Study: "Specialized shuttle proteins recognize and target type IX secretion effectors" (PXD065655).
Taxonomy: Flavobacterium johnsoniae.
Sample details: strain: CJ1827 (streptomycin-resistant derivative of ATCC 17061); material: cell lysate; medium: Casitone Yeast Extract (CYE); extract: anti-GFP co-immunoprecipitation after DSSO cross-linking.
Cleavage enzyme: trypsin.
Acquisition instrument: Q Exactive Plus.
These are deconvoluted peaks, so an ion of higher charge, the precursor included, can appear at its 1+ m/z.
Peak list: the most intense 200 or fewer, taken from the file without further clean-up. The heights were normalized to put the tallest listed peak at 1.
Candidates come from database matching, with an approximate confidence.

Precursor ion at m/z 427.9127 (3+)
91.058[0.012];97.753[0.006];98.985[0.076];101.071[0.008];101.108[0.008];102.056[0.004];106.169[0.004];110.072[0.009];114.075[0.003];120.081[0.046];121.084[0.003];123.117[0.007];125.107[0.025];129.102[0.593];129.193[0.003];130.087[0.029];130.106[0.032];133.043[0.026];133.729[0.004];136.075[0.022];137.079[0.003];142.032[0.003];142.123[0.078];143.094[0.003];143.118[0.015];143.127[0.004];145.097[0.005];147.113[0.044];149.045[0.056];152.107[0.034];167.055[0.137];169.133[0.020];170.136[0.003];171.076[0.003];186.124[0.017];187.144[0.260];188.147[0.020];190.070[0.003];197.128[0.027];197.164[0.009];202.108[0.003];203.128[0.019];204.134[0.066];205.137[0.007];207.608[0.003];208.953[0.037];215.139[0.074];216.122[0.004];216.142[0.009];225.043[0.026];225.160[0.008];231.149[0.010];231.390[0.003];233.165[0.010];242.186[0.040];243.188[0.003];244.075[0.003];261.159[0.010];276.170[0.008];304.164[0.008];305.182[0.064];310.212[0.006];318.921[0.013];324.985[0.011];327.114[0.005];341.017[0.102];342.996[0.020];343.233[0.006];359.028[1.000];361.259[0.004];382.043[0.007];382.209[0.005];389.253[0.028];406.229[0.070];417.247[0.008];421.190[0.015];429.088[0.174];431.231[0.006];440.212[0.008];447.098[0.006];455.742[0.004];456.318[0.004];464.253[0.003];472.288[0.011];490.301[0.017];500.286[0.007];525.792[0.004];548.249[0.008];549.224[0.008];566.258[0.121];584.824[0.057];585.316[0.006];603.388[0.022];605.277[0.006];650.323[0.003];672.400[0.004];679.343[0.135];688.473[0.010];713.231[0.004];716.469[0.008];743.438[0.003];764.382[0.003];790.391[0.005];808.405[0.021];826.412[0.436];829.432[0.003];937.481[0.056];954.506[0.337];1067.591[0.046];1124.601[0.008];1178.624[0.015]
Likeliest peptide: LTLKFIC[Carbamidomethyl]TTGK [99%]
Modified residues: carbamidomethylation on C7; Elemental formula: C58H100N14O16S; Monoisotopic mass: 1280.7162 Da; Precursor mass error: +0.0 ppm; Intensity explained: 57%; Bond coverage: 10 of 10; From protein: Green fluorescent protein (GFP, P42212); Residues: 42-52; Organism: Aequorea victoria; Precursor neutral mass: 1280.716 Da; Residues the ladder does not order: none
Interpreted peaks: immonium K (101.11); immonium F (120.08); immonium F isotope (121.08); y1-H2O (129.10); y1-NH3 (130.09); y1-H2O isotope (130.11); immonium C(cam) (133.04); y1 (147.11); y2-H2O (186.12); a2 (187.14); a2 isotope (188.15); b2-H2O (197.13); y2 (204.13); y2 isotope (205.14); b2 (215.14); b2 isotope (216.14); internal FI-CO (233.17); internal LK (242.19); internal LK isotope (243.19); internal FI (261.16); internal KF (276.17); y3 (305.18); b3-H2O (310.21); internal TLK (343.23); internal LKF (389.25); y4 (406.23); internal FIC[Carbamidomethyl] (421.19); b4 (456.32); internal TLKF (490.30); y5-H2O (548.25); y5 (566.26); y10++ (584.82); b5 (603.39); y6 (679.34); a6 (688.47); b6 (716.47); y7-H2O (808.41); y7 (826.41); y8-NH3 (937.48); y8 (954.51); y9 (1067.59)